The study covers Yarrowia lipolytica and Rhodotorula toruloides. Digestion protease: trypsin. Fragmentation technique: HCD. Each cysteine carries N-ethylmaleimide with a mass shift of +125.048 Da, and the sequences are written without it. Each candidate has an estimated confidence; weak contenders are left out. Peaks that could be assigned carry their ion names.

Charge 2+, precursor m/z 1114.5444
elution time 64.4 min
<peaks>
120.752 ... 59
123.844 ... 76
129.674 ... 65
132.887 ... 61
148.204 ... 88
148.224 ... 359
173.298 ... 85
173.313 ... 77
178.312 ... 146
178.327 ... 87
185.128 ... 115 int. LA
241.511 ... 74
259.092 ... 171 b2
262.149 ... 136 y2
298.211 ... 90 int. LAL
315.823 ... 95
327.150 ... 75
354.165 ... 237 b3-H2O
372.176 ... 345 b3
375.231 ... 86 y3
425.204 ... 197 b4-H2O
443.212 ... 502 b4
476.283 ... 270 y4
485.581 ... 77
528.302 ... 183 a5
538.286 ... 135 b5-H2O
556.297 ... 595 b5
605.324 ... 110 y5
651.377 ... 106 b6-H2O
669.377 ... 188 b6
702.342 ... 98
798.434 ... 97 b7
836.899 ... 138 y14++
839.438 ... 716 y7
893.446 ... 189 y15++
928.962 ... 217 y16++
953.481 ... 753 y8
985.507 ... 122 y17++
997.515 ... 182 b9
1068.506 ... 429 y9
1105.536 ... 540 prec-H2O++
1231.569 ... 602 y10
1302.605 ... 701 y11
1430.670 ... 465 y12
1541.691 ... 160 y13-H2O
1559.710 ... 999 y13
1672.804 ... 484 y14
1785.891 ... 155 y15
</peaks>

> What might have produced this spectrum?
{"EELALIEQAYDNPHETLSR": "almost certain, 99%"}

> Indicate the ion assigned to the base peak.
The ion y13 accounts for m/z 1559.710: the last 13 residues (EQAYDNPHETLSR), charge 1+.